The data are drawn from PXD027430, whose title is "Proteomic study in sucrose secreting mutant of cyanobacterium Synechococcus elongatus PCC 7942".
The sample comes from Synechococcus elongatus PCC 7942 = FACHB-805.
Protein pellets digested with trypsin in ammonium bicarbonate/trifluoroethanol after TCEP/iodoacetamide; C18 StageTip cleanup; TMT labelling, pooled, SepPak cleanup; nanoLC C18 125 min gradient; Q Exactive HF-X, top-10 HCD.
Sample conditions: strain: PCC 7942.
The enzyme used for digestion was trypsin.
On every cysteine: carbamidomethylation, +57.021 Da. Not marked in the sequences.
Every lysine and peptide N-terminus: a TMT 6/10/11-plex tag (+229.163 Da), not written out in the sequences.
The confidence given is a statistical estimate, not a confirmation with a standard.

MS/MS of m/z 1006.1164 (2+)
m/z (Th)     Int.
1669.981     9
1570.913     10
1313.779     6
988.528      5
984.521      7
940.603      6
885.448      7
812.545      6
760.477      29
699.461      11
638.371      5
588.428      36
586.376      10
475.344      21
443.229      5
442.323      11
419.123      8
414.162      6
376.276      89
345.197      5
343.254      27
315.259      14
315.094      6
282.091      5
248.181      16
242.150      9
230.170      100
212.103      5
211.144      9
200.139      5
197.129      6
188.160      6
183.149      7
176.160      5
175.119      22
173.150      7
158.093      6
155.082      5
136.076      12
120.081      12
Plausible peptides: {"LVSGILQIQPLFNIAR": "90%"}
PTMs: only the fixed ones
Chemical formula: C91[13C]4H160N23[15N]O23
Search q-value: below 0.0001
Annotated peaks: 120.08 (F immonium), 158.09 (y1-NH3), 175.12 (y1), 230.17 (intact tag), 315.26 (a1), 343.25 (b1), 442.32 (b2), 586.38 (b4), 699.46 (b5), 812.55 (b6), 940.60 (b7)